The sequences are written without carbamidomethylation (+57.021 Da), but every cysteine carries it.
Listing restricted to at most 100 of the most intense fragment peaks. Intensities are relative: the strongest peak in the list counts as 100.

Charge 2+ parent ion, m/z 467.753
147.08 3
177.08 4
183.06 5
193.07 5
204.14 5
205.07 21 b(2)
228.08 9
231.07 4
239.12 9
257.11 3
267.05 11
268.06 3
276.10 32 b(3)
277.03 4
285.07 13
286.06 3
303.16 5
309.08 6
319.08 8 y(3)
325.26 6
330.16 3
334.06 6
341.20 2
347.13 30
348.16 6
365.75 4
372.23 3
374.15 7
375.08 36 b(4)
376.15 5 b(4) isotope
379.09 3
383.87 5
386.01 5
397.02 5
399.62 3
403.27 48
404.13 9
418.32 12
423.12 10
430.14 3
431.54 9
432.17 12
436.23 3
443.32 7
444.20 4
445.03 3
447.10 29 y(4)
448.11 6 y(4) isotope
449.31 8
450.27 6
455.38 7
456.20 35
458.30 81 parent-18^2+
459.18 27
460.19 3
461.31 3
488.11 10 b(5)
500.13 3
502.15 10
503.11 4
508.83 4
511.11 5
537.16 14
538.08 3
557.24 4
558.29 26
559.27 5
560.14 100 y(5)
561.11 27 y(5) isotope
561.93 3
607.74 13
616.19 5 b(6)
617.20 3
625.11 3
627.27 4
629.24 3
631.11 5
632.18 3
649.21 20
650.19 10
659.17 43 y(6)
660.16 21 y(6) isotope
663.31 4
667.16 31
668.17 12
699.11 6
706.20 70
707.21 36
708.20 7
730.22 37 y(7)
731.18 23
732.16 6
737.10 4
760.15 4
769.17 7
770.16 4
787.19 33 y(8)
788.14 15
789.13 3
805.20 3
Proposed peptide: FGAVIQDGK
Probability correct: 0.99
Runners-up: n/a
Modifications: none
Formula: C42H67N11O13
Calculated mass: 933.4920 Da
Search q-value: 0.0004
Protein's organism: Ceratopteris richardii
Neutral mass: 933.491 Da

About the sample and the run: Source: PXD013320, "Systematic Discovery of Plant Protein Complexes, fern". Biological source: Ceratopteris richardii. Conditions of this sample: run type: fraction series; material: frond extract; extract: native extract, size exclusion chromatography. Enzyme: trypsin. Recorded on Orbitrap Fusion. MS2 resolution: low (0.5 m/z tolerance).